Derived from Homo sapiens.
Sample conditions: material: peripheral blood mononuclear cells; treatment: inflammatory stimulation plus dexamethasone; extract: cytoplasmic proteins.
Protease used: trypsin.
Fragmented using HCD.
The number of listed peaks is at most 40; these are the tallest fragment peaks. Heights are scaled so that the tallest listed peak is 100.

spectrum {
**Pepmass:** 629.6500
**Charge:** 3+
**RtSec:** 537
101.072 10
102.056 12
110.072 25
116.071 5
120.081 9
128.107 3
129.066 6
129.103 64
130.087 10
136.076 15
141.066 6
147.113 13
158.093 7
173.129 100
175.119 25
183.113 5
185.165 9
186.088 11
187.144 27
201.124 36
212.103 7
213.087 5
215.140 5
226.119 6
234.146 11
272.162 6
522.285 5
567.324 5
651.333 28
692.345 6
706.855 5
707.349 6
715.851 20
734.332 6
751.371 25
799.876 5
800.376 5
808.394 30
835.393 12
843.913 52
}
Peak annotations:
- 175.119: y(1) +R
- 651.333: y(10) 2+
- 715.851: y(11) 2+ +E
- 751.371: y(12) 2+ +A
- 808.394: y(13) 2+ +N
- 843.913: y(14) 2+ +A
- 201.124: b(2) +SL
- 272.162: b(3) +A
- 158.093: y(1)-NH3
- 706.855: y(11)-H2O 2+
- 799.876: y(13)-NH3 2+
- 835.393: y(14)-NH3 2+
- 183.113: b(2)-H2O
- 173.129: a(2)
- 186.088: int AN
- 101.072: Q immonium
- 102.056: E immonium
- 800.376: y(13)-NH3 2+ isotope
Top hit: SLANAESQQQREQLER (confidence 0.90)
Mods: none
Chemical formula: C75H127N27O30
Error: +2.1 ppm
From protein: GPN-loop GTPase 1 (GPN1, Q9HCN4)
Position in protein: 279-294
Taxon: Homo sapiens
Order not fixed by the main ion series: S1-L2, S7-E15